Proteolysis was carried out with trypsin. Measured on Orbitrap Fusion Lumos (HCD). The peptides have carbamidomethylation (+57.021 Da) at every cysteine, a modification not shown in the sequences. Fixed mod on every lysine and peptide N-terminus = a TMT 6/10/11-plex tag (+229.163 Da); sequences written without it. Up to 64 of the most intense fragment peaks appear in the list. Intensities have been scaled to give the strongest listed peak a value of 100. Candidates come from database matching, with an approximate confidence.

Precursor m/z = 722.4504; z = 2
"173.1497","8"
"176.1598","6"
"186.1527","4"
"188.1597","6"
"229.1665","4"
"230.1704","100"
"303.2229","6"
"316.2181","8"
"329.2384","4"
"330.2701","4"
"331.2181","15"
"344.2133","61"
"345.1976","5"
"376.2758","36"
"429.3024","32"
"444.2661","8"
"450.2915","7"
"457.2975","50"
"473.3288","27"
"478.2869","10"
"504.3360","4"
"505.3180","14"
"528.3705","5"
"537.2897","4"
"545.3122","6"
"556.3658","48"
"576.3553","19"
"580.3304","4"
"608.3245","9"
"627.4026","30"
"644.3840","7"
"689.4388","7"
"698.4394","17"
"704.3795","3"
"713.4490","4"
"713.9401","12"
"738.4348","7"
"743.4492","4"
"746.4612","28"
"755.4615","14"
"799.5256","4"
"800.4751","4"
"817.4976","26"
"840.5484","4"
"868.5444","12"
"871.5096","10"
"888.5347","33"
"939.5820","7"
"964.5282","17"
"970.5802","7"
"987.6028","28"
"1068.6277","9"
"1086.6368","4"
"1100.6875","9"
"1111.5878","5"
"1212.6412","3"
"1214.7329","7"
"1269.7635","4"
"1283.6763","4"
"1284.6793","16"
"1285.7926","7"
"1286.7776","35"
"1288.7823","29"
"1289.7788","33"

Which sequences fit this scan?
{"NIVAAGLAEK": "99%"}

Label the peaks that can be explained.
230.1704 -> whole tag, 316.2181 -> a1, 344.2133 -> b1, 376.2758 -> y1, 429.3024 -> a2, 457.2975 -> b2, 505.3180 -> y2, 528.3705 -> a3, 556.3658 -> b3, 576.3553 -> y3, 627.4026 -> b4, 689.4388 -> y4, 698.4394 -> b5, 713.4490 -> parent-H2O(2+), 713.9401 -> parent-NH3(2+), 738.4348 -> b6-NH3, 746.4612 -> y5, 755.4615 -> b6, 800.4751 -> y6-NH3, 817.4976 -> y6, 840.5484 -> a7, 868.5444 -> b7, 871.5096 -> y7-NH3, 888.5347 -> y7, 939.5820 -> b8, 970.5802 -> y8-NH3, 987.6028 -> y8, 1068.6277 -> b9, 1100.6875 -> y9

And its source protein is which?
S-adenosylmethionine synthase (metK, Q31KC6), residues 306 to 315; the same sequence is also encoded elsewhere (other genes: 1).

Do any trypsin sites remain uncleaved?
No, none.

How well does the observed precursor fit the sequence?
Taking 722.4504 as the calculated m/z, the error equals 0.0 ppm.

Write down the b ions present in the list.
b1, b2, b3, b4, b5, b6, b7, b8 and b9.